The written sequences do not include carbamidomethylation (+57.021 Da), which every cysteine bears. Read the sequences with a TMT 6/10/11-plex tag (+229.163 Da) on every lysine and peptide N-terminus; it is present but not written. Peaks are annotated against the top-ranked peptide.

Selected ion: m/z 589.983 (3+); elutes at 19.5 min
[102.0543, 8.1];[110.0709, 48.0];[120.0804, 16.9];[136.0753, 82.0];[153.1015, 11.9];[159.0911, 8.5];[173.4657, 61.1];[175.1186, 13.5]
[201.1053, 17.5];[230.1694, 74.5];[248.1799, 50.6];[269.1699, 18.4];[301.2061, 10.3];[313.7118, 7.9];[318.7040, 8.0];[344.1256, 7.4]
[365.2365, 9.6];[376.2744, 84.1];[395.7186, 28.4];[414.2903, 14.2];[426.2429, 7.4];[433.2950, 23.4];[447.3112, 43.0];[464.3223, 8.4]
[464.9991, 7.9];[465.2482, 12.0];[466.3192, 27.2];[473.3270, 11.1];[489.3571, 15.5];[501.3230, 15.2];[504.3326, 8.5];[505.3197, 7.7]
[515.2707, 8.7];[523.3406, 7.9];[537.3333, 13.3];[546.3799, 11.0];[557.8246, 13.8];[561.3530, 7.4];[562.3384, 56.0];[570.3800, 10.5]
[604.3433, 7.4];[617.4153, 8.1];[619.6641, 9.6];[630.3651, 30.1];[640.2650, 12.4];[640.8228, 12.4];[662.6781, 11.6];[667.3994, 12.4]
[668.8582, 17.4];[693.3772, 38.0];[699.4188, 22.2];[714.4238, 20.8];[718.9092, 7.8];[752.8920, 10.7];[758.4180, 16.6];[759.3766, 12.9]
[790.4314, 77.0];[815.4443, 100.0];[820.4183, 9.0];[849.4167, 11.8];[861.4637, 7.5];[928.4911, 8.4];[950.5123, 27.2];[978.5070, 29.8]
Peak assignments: 102.0543 = Imm-E, 136.0753 = Imm-Y, 230.1694 = tag ion, 301.2061 = b(1), 344.1256 = int. PMD, 376.2744 = y(1), 395.7186 = y(5)(2+), 414.2903 = b(2), 447.3112 = y(2), 473.3270 = a(3), 501.3230 = b(3), 562.3384 = y(3), 630.3651 = b(4), 693.3772 = y(4), 758.4180 = b(5), 790.4314 = y(5), 815.4443 = b(6), 950.5123 = a(7), 978.5070 = b(7)
Possible sequences:
1. ALSEQGYPMDAK (very strong)
Mods: only the fixed ones
Chemical formula: C72[13C]8H128N16[15N]2O24S
Calculated mass: 1766.9279 Da
Explained intensity: 53%
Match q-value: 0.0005
Species: Chaetomium thermophilum
Precursor neutral mass: 1766.927 Da
Stretches of unproven order: none

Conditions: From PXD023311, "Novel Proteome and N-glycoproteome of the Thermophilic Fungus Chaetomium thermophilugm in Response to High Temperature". Biological source: Thermochaetoides thermophila. Digest: trypsin. Instrument: Q Exactive Plus; fragmentation: HCD.